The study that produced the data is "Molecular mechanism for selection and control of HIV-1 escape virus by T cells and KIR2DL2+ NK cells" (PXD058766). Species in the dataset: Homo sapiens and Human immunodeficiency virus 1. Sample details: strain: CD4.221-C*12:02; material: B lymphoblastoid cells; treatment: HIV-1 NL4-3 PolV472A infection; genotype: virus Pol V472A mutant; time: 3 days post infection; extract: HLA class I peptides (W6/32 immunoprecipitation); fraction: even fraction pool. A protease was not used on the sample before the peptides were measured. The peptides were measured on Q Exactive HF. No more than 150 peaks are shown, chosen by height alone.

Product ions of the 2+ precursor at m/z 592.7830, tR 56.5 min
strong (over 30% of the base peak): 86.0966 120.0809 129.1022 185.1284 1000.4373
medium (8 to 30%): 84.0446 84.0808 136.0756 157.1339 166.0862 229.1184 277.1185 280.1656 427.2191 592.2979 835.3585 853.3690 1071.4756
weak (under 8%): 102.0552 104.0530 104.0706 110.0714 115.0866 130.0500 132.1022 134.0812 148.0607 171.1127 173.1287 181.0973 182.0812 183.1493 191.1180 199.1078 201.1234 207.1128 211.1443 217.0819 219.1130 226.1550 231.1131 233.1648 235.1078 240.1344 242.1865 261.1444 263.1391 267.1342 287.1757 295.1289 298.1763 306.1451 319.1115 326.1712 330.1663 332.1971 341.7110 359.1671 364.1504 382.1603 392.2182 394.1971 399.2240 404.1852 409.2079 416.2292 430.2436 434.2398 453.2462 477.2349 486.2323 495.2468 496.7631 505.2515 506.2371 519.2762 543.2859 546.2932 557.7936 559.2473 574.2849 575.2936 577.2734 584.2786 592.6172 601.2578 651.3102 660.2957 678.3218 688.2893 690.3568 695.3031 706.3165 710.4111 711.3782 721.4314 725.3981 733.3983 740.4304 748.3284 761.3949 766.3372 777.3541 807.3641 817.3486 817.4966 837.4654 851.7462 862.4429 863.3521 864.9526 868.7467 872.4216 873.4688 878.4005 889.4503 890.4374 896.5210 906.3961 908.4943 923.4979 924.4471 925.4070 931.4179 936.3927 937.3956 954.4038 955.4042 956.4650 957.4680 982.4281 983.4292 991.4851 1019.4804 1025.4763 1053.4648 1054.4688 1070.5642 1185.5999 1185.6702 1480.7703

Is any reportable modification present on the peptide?
The answer is no.

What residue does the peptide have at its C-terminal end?
F, that is, phenylalanine.

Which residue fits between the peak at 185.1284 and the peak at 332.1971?
Taking the difference yields 147.0687, in agreement with phenylalanine (F), residue mass 147.0684.

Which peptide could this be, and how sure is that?
1) IAFSDRAEEF, confident

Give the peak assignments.
y1 = 166.0862; y2 = 295.1289; y5 = 651.3102; y6 = 766.3372; y7 = 853.3690; y8 = 1000.4373; y9 = 1071.4756; b2 = 185.1284; b3 = 332.1971; b6 = 690.3568; b7 = 761.3949; b8 = 890.4374; b9 = 1019.4804; y2-H2O = 277.1185; y6-H2O = 748.3284; y7-H2O = 835.3585; y8-H2O = 982.4281; y9-H2O = 1053.4648; b8-H2O = 872.4216; a2 = 157.1339; a7 = 733.3983; a8 = 862.4429; a9 = 991.4851; internal-AF-CO = 191.1180; internal-FS-CO = 207.1128; internal-AF = 219.1130; internal-FS = 235.1078; internal-AFS = 306.1451; internal-SDR = 359.1671; internal-RAEE = 486.2323; internal-FSDR = 506.2371; immonium E-H2O = 84.0446; immonium L/I = 86.0966; immonium E = 102.0552; immonium F = 120.0809; y8-H2O isotope = 983.4292; y9-H2O isotope = 1054.4688

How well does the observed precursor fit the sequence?
The computed m/z is 592.7828; the error is therefore +0.4 ppm.

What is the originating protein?
Peroxiredoxin-1 (PRDX1, Q06830, Homo sapiens), residues 57 to 66.

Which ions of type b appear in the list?
b2, b3, b6, b7, b8 and b9.

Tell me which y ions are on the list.
y1, y2, y5, y6, y7, y8 and y9.